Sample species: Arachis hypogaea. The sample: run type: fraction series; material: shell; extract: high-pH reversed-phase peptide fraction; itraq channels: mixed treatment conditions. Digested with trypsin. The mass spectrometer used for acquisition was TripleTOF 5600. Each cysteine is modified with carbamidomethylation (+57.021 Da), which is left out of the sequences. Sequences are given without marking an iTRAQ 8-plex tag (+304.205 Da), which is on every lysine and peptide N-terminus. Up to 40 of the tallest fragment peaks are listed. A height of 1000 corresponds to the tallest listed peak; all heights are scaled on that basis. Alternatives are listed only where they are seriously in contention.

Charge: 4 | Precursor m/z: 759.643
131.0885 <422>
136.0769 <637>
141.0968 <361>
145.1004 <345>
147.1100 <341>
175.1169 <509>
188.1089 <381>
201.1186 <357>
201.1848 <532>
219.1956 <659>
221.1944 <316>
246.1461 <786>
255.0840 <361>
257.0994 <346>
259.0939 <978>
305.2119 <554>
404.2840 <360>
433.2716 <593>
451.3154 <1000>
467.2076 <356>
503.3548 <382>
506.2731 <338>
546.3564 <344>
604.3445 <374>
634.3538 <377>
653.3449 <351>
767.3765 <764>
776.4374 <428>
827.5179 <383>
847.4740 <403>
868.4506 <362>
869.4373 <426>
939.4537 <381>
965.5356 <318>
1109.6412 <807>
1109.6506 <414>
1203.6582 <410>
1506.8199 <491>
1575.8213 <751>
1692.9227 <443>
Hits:
#1 QKEDPWNSVISGFATGGFLSMR (prob. 90%)
Molecular formula: C122[13C]14H211N35[15N]2O39S
Monoisotopic mass: 3034.5796 Da
Explained intensity: 33%
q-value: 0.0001
Precursor neutral mass: 3034.543 Da
Order not fixed by the main ion series: K2-D4, P5-N7, S8-V9, I10-F13, L19-M21
Peak assignments: 175.1169 is y(1); 305.2119 is whole tag; 433.2716 is b(1); 506.2731 is y(4); 653.3449 is y(5); 767.3765 is y(7); 868.4506 is y(8); 939.4537 is y(9); 1109.6412 is b(4); 1506.8199 is b(7); 1575.8213 is b(8)-H2O; 1692.9227 is b(9)